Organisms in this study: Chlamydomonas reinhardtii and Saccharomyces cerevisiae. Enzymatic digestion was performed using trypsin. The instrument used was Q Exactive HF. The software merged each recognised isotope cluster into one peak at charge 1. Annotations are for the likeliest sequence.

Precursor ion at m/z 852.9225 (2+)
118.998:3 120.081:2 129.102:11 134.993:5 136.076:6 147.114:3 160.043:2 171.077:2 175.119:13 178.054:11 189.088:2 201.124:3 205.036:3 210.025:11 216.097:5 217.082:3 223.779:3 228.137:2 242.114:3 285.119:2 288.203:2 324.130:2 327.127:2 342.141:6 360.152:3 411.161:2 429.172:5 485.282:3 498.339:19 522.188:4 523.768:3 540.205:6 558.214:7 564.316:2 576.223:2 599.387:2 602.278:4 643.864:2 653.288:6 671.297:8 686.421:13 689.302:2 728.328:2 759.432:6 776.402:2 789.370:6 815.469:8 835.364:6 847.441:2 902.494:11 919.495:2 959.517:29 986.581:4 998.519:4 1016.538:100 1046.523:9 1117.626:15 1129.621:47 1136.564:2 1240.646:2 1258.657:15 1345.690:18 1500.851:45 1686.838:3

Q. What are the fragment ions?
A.
175.12,y1 +R
288.20,y2 +L
498.34,y4 +PL
599.39,y5 +T
686.42,y6 +S
815.47,y7 +E
902.49,y8 +S
959.52,y9 +G
1016.54,y10 +G
1129.62,y11 +L
1258.66,y12 +E
1345.69,y13 +S
360.15,b5
576.22,b7 +SE
998.52,y10-H2O
1240.65,y12-H2O
342.14,b5-H2O
429.17,b6-H2O
558.21,b7-H2O
671.30,b8-H2O
728.33,b9-H2O
171.08,int(TS-H2O)
189.09,int(TS)
216.10,int(GGT)
217.08,int(SE)

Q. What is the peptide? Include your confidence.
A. GSGGTSELGGSESTPLLR
Chance of being right: 0.99